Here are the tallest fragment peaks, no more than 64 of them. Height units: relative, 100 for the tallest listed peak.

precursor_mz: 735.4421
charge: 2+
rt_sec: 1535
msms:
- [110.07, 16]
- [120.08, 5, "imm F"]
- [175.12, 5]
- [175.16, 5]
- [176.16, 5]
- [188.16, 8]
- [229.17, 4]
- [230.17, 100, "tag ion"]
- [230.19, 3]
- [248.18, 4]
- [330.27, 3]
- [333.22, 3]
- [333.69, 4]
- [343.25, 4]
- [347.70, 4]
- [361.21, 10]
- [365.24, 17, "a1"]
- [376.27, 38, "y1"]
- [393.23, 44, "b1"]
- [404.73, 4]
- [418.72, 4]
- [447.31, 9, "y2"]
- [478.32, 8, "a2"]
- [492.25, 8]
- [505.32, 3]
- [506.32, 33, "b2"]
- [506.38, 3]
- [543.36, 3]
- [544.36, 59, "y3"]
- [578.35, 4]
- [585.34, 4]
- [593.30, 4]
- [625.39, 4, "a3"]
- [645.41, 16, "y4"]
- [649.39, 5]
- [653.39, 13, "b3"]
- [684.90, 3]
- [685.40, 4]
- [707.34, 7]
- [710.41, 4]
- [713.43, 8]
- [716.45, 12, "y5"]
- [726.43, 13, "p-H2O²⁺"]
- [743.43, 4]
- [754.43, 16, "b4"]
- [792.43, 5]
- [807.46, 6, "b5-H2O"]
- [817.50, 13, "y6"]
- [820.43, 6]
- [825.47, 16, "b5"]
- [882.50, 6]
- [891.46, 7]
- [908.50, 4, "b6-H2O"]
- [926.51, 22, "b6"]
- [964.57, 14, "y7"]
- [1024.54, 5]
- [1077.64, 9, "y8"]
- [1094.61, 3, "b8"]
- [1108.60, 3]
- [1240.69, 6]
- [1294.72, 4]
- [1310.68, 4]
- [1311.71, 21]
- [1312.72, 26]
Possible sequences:
  (+229.16)-YIFTATPAK(+229.16) (prob. 0.99)
Elemental formula: C65[13C]8H114N12[15N]2O17
Theoretical neutral mass: 1468.8695 Da
Precursor error: +0.1 ppm
Source protein: Protease associated domain containing 1 (PRADC1, A0A8V0ZCA3)
Location: 53-61
Neutral mass: 1468.870 Da
Order not fixed by the main ion series: none

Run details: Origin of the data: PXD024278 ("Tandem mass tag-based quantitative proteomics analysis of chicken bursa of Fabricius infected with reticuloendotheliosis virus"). Source species: Gallus gallus. Sample details: strain: specific-pathogen-free chicken; material: bursa of Fabricius; fraction: 5. Digestion enzyme: trypsin. Data were collected with HCD fragmentation on Q Exactive Plus.